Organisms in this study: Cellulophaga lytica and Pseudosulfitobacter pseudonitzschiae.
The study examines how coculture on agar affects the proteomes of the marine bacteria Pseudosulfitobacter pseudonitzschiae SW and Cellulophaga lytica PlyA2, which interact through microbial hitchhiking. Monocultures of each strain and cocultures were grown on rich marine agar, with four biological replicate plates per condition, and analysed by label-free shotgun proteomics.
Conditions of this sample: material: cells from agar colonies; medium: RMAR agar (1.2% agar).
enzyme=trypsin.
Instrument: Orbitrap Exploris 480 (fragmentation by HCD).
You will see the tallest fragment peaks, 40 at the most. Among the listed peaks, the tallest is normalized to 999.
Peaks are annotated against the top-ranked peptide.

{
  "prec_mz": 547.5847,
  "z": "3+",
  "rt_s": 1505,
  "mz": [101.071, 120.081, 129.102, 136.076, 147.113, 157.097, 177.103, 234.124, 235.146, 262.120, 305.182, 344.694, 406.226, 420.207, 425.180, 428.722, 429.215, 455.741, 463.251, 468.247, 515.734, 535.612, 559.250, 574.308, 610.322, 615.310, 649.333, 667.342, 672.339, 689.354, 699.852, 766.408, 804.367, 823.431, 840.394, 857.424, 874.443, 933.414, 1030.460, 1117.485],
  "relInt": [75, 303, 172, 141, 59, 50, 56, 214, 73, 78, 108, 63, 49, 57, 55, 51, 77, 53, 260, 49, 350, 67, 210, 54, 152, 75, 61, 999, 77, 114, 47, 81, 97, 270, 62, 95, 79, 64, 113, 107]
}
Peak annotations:
* 574.308 = y4
* 804.367 = y6
* 933.414 = y7
* 1030.460 = y8
* 515.734 = y8++
* 1117.485 = y9
* 559.250 = y9++
* 262.120 = b2
* 425.180 = b3
* 234.124 = a2
* 120.081 = imm(F)
* 136.076 = imm(Y)
Ranked matches:
#1 NFYVSPEDDYHVR	99%
Formula: C74H101N19O24
Calculated monoisotopic mass: 1639.7267 Da
Error: +3.4 ppm
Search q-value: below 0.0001
From protein: Acetyl-coenzyme A carboxylase carboxyl transferase subunit beta (accD, F0RB84)
Position in protein: 44-56
Protein's organism: Cellulophaga lytica
Neutral mass: 1639.732 Da
Probable co-eluting peptide: QLKDFGQGVGFGTSAK [z=3] - y1 147.113, y3 305.182, y5 463.251, y6 610.322, y7 667.342, y8 766.408, y9 823.431, b8 874.443